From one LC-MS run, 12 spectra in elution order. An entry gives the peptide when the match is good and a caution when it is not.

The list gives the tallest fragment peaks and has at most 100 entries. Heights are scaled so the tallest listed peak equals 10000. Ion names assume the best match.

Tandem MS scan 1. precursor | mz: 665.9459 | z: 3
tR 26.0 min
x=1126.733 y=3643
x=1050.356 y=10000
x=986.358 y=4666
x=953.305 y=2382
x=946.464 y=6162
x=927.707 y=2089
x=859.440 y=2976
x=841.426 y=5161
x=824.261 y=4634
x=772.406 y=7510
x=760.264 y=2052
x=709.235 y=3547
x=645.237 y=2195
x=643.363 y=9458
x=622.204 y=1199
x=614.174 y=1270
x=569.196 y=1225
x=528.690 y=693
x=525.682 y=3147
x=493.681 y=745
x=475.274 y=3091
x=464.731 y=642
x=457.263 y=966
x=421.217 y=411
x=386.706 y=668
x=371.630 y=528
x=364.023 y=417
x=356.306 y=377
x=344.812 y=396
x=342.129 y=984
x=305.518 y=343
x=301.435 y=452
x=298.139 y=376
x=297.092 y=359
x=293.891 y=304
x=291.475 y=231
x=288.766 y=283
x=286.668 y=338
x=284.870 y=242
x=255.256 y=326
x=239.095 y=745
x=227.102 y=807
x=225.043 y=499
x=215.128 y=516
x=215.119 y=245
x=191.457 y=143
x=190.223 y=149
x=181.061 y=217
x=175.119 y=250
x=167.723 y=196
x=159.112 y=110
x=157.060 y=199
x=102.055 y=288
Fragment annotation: 175.12 (y1) | 622.20 (y4) | 709.24 (y5) | 824.26 (y6) | 953.31 (y7) | 1050.36 (y8) | 525.68 (y8^2) | 569.20 (y9^2) | 475.27 (b3) | 643.36 (b5) | 772.41 (b6) | 859.44 (b7) | 946.46 (b8) | 645.24 (y5-CH4SO) | 760.26 (y6-CH4SO) | 986.36 (y8-CH4SO) | 493.68 (y8-CH4SO^2) | 457.26 (b3-H2O) | 841.43 (b7-H2O) | 227.10 (int. PE) | 298.14 (int. PAE) | 342.13 (int. PED) | 102.06 (immonium E)
ID: [TMT6plex]-ASSPAESSPEDSGY[Phospho]M[Oxidation]R [high, 99%]

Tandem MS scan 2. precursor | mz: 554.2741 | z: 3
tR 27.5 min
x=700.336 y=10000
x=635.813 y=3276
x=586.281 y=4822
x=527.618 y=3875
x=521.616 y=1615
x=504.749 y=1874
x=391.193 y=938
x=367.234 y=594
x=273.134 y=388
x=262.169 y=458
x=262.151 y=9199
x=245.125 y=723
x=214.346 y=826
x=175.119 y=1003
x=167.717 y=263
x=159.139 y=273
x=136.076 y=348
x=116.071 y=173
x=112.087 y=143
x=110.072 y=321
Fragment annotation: 175.12 (y1) | 262.15 (y2) | 391.19 (y3) | 367.23 (b1) | 262.17 (b2^2) | 504.75 (b5^2) | 586.28 (b6^2) | 635.81 (b7^2) | 700.34 (b8^2) | 245.13 (y2-NH3) | 521.62 (p-H3PO4^3) | 110.07 (immonium H) | 112.09 (immonium R-NH3) | 136.08 (immonium Y)
ID: [TMT6plex]-HRIY[Phospho]EYVESR [high, 98%]

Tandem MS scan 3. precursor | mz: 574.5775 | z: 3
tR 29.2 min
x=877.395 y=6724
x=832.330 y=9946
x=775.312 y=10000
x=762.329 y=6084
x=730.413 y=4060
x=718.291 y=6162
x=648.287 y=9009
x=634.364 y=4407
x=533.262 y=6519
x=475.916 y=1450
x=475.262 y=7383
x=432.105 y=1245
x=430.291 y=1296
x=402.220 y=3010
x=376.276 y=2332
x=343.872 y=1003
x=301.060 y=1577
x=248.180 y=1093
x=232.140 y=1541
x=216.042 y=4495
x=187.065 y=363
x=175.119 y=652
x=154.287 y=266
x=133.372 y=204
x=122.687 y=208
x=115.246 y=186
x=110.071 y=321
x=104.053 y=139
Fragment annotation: 175.12 (y1) | 232.14 (y2) | 475.26 (y5) | 718.29 (y6) | 775.31 (y7) | 832.33 (y8) | 402.22 (b2) | 533.26 (b3) | 648.29 (b4) | 762.33 (b5) | 301.06 (int. GY[Phospho]) | 104.05 (immonium M) | 216.04 (immonium Y(ph))
ID: [TMT6plex]-DGMDNQGGY[Phospho]GSVGR [high, 99%]

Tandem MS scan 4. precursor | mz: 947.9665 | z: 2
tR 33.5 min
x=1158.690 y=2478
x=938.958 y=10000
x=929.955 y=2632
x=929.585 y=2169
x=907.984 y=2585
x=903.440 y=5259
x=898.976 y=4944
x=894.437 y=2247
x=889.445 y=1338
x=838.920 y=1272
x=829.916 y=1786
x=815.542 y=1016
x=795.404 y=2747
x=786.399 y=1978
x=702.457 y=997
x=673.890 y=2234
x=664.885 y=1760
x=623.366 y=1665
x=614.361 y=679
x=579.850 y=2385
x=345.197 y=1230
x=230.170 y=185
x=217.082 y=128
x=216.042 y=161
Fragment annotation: 345.20 (b1) | 702.46 (b2) | 815.54 (b3) | 929.59 (b4) | 1158.69 (b6) | 579.85 (b6^2) | 623.37 (b7^2) | 673.89 (b8^2) | 795.40 (b9^2) | 838.92 (b10^2) | 903.44 (b11^2) | 614.36 (b7-H2O^2) | 664.89 (b8-H2O^2) | 786.40 (b9-H2O^2) | 829.92 (b10-H2O^2) | 894.44 (b11-H2O^2) | 898.98 (p-H3PO4^2) | 938.96 (p-H2O^2) | 217.08 (int. SE) | 216.04 (immonium Y(ph)) | 230.17 (whole tag)
ID: [TMT6plex]-DK[TMT6plex]LNTQSTY[Phospho]SEA [fairly high, 95%]

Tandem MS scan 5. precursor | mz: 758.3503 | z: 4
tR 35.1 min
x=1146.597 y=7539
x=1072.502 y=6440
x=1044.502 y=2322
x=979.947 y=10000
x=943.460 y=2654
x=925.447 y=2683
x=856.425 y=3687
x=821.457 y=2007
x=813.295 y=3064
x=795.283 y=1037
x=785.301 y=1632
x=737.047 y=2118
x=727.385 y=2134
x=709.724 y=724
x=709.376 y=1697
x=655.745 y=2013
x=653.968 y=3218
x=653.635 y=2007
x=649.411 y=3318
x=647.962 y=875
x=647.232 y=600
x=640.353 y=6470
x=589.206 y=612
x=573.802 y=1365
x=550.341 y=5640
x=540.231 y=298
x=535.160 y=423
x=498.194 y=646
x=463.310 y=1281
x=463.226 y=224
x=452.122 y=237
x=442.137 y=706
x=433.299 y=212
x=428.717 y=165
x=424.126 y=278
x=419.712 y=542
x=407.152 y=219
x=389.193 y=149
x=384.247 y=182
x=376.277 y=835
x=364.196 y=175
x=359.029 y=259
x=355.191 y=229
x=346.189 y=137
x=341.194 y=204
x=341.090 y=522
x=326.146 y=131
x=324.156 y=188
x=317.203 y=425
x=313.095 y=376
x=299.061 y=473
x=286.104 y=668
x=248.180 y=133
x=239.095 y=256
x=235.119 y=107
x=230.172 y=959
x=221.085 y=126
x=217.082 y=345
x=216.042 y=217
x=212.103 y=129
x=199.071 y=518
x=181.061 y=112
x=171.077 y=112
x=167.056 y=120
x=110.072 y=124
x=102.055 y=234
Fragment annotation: 376.28 (y1) | 463.31 (y2) | 550.34 (y3) | 649.41 (y4) | 821.46 (y6) | 1146.60 (y9) | 573.80 (y9^2) | 979.95 (y15^2) | 653.64 (y15^3) | 317.20 (b1) | 640.35 (b4) | 727.39 (b5) | 856.43 (b6) | 943.46 (b7) | 1072.50 (b8) | 709.38 (b5-H2O) | 925.45 (b7-H2O) | 1044.50 (a8) | 199.07 (int. ES-H2O) | 212.10 (int. PN) | 217.08 (int. ES) | 235.12 (int. HP) | 313.10 (int. PY[Phospho]-CO) | 324.16 (int. PPE) | 326.15 (int. PNN) | 341.09 (int. PY[Phospho]) | 424.13 (int. PY[Phospho]T-H2O) | 442.14 (int. PY[Phospho]T) | 498.19 (int. PNNGD) | 540.23 (int. PPESE) | 589.21 (int. PY[Phospho]TF) | 813.30 (int. PY[Phospho]TFSH) | 102.06 (immonium E) | 110.07 (immonium H) | 216.04 (immonium Y(ph)) | 230.17 (whole tag) | 653.97 (y15^3 iso1)
ID: [TMT6plex]-SPPESESEPY[Phospho]TFSHPNNGDVSSK[TMT6plex] [fairly high, 85%]; or [TMT6plex]-SPPESESEPYT[Phospho]FSHPNNGDVSSK[TMT6plex] [very low, 10%]; or [TMT6plex]-SPPESESEPYTFS[Phospho]HPNNGDVSSK[TMT6plex] [very low, 5%]

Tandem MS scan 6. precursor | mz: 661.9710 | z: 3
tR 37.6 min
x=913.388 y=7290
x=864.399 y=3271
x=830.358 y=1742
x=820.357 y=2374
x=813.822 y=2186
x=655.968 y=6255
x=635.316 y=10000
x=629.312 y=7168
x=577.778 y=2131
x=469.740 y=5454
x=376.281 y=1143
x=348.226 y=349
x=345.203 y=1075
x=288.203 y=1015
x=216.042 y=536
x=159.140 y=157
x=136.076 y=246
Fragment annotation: 376.28 (y1) | 469.74 (y4^2) | 577.78 (y6^2) | 820.36 (y9^2) | 830.36 (b4) | 913.39 (b5-H2O) | 629.31 (p-H3PO4^3) | 655.97 (p-H2O^3) | 136.08 (immonium Y) | 216.04 (immonium Y(ph))
ID: [TMT6plex]-DIY[Phospho]ETDYY[Phospho]RK[TMT6plex] [low, 55%]; or [TMT6plex]-DIY[Phospho]ETDY[Phospho]YRK[TMT6plex] [very low, 35%]

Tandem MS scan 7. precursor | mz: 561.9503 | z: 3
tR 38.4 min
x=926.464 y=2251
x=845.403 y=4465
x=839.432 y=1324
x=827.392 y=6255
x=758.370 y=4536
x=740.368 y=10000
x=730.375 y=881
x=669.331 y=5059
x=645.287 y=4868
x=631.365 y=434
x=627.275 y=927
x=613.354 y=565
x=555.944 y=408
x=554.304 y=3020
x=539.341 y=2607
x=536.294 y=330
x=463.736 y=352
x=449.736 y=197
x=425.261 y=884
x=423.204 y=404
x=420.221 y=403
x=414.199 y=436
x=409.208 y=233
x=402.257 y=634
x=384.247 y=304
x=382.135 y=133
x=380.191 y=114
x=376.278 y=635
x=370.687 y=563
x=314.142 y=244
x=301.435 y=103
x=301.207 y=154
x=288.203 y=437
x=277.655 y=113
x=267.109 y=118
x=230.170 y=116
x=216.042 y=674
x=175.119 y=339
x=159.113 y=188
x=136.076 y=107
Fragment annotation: 175.12 (y1) | 288.20 (y2) | 425.26 (y3) | 554.30 (y4) | 277.66 (y4^2) | 669.33 (y5) | 740.37 (y6) | 370.69 (y6^2) | 839.43 (y7) | 420.22 (y7^2) | 926.46 (y8) | 463.74 (y8^2) | 301.21 (b1) | 402.26 (b2) | 645.29 (b3) | 758.37 (b4) | 845.40 (b5) | 536.29 (y4-H2O) | 384.25 (b2-H2O) | 627.28 (b3-H2O) | 827.39 (b5-H2O) | 730.38 (a4) | 555.94 (p-H2O^3) | 267.11 (int. EH) | 380.19 (int. EHL) | 382.14 (int. DEH) | 136.08 (immonium Y) | 216.04 (immonium Y(ph)) | 230.17 (whole tag)
ID: [TMT6plex]-ATY[Phospho]LSVADEHLR [high, 99%]

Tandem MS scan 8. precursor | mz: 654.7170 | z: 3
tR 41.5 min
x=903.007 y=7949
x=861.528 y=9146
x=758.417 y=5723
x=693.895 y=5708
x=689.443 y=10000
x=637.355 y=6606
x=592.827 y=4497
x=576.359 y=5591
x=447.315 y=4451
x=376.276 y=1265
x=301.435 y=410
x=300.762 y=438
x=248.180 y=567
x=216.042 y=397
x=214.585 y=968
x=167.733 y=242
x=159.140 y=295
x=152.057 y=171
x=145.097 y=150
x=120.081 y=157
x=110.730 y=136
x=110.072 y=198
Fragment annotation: 376.28 (y1) | 447.32 (y2) | 576.36 (y3) | 689.44 (y4) | 861.53 (y6) | 637.36 (b7^2) | 693.90 (b8^2) | 758.42 (b9^2) | 592.83 (b6-H2O^2) | 216.04 (immonium Y(ph))
ID: [TMT6plex]-Y[Phospho]K[TMT6plex]ASITALEAK[TMT6plex] [high, 98%]

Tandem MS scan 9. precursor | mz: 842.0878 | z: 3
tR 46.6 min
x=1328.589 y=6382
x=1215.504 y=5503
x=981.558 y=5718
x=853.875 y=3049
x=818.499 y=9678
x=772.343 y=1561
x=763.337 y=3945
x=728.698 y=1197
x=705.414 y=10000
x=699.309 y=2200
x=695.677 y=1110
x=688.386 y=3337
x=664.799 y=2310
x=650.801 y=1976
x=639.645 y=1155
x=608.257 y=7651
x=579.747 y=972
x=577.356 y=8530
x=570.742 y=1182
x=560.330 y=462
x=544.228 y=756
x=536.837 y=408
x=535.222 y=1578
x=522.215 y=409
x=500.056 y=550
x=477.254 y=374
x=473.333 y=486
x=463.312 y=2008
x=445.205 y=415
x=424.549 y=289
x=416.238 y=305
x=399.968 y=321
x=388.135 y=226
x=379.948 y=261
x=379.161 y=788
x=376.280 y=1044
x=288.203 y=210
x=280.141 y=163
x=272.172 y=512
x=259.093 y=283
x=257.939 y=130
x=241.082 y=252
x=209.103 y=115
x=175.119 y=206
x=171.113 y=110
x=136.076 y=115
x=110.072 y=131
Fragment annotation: 376.28 (y1) | 463.31 (y2) | 577.36 (y3) | 705.41 (y4) | 818.50 (y5) | 981.56 (y6) | 379.16 (b3^2) | 544.23 (b6^2) | 579.75 (b7^2) | 1215.50 (b8) | 608.26 (b8^2) | 1328.59 (b9) | 664.80 (b9^2) | 772.34 (b11^2) | 853.88 (b12^2) | 560.33 (y3-NH3) | 688.39 (y4-NH3) | 535.22 (b6-H2O^2) | 570.74 (b7-H2O^2) | 699.31 (b10-H2O^2) | 763.34 (b11-H2O^2) | 171.11 (int. GI) | 110.07 (immonium H) | 136.08 (immonium Y)
ID: [TMT6plex]-FHY[Phospho]DNTAGISQYLQNSK[TMT6plex] [fairly high, 90%]

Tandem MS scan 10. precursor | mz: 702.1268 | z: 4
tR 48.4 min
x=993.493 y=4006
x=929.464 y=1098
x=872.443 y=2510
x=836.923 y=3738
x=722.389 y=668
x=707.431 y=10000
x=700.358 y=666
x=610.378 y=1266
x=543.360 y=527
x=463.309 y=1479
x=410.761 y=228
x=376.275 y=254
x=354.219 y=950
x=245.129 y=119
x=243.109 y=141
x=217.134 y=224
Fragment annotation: 376.28 (y1) | 463.31 (y2) | 610.38 (y3) | 707.43 (y4) | 354.22 (y4^2) | 410.76 (y5^2) | 543.36 (b6^2) | 722.39 (b8^2) | 836.92 (b10^2) | 872.44 (b11^2) | 929.46 (b13^2) | 993.49 (b14^2) | 217.13 (int. PF-CO) | 243.11 (int. GGQ) | 245.13 (int. PF)
ID: [TMT6plex]-K[TMT6plex]LSLGQY[Phospho]DNDAGGQLPFSK[TMT6plex] [high, 99%]

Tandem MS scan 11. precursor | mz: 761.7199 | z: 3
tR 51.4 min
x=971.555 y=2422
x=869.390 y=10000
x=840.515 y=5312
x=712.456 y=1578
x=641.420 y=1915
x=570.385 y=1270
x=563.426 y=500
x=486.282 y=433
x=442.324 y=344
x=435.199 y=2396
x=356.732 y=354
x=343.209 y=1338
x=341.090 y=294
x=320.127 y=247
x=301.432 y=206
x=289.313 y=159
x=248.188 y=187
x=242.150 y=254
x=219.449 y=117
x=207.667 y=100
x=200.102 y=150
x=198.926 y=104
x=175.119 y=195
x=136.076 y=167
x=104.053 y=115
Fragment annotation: 175.12 (y1) | 343.21 (y3) | 869.39 (y7) | 435.20 (y7^2) | 442.32 (b2) | 570.39 (b3) | 641.42 (b4) | 712.46 (b5) | 840.52 (b6) | 971.56 (b7) | 200.10 (int. QA) | 242.15 (int. LQ) | 341.09 (int. PY[Phospho]) | 104.05 (immonium M) | 136.08 (immonium Y)
ID: [TMT6plex]-LVQAAQMLQSDPY[Phospho]SVPAR [fairly high, 95%]

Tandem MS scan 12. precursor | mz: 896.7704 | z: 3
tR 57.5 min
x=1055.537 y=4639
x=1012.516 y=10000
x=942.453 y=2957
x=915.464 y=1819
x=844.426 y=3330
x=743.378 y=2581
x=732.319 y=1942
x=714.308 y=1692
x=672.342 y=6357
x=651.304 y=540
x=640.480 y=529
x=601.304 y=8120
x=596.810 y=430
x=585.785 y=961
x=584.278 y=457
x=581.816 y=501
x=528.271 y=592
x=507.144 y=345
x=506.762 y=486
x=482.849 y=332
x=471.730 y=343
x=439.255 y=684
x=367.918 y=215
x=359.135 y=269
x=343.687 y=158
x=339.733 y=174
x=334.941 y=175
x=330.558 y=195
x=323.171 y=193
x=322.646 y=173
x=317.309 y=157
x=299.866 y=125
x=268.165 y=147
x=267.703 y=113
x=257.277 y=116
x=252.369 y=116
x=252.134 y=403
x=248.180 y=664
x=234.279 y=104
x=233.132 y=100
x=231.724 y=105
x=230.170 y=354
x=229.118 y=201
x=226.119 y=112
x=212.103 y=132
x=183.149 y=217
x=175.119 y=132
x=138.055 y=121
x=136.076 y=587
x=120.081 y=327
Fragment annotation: 175.12 (y1) | 601.30 (y5) | 672.34 (y6) | 743.38 (y7) | 844.43 (y8) | 915.46 (y9) | 1012.52 (y10) | 506.76 (y10^2) | 732.32 (b4) | 942.45 (b6) | 1055.54 (b7) | 584.28 (y5-NH3) | 714.31 (b4-H2O) | 212.10 (int. NP) | 229.12 (int. ID) | 439.26 (int. PLID) | 120.08 (immonium F) | 136.08 (immonium Y) | 230.17 (whole tag)
ID: [TMT6plex]-AY[Phospho]TSPLIDMFNNPATAAPNSQR [fairly high, 90%]

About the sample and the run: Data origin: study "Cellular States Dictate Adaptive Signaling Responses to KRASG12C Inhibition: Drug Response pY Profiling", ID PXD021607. Sample origin: Homo sapiens. Sample conditions: material: KRAS G12C lung cancer cell lines; genotype: KRAS G12C; extract: phosphotyrosine peptide enrichment (anti-pY-1000 and IMAC). Enzymatic digestion was performed using trypsin. Which instrument? Q Exactive.